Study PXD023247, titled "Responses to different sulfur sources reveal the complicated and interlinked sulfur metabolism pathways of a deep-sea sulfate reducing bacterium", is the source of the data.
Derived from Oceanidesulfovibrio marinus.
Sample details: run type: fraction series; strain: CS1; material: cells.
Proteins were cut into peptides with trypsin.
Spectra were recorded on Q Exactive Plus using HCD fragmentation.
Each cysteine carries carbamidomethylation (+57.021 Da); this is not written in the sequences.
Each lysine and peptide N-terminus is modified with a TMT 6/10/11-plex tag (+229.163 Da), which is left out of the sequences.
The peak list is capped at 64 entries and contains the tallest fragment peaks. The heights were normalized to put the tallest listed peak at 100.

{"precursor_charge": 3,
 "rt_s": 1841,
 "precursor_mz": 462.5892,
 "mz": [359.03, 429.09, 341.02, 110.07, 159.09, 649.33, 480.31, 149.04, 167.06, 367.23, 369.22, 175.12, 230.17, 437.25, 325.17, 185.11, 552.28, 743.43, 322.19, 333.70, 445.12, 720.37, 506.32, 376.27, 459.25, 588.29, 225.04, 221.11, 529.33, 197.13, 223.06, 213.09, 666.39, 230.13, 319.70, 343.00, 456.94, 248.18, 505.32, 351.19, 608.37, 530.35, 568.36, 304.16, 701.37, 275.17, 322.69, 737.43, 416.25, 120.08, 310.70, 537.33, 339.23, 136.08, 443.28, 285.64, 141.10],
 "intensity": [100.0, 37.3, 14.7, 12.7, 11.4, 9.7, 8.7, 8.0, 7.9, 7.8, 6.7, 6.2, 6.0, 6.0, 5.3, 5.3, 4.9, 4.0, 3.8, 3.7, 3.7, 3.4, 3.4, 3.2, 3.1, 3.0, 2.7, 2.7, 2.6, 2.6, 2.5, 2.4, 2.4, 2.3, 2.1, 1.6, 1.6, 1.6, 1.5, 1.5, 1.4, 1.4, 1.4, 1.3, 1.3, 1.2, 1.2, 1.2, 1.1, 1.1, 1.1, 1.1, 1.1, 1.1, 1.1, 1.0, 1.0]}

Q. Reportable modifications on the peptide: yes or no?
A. No, none to report.

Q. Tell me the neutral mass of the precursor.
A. The calculation (m/z − 1.00728) × 3 returns 1384.746 Da.

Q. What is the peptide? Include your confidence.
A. HLWAPDVYR
ID confidence: 0.99

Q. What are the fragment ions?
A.
imm(H)	110.07
imm(Y)	136.08
imm(W)	159.09
y(1)	175.12
tag ion	230.17
y(5)^2	325.17
b(3)^2	333.70
a(1)	339.23
b(1)	367.23
b(4)^2	369.22
y(3)	437.25
b(2)	480.31
y(4)	552.28
y(5)	649.33
b(3)	666.39
y(6)	720.37
b(4)	737.43

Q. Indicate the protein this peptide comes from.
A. NADH-quinone oxidoreductase subunit N (nuoN, A0ABX6NHK7), residues 220 to 228.

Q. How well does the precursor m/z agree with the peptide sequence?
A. Calc. m/z 462.5891, error +0.2 ppm.

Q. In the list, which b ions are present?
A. b1, b2, b3 and b4.

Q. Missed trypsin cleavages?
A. Zero.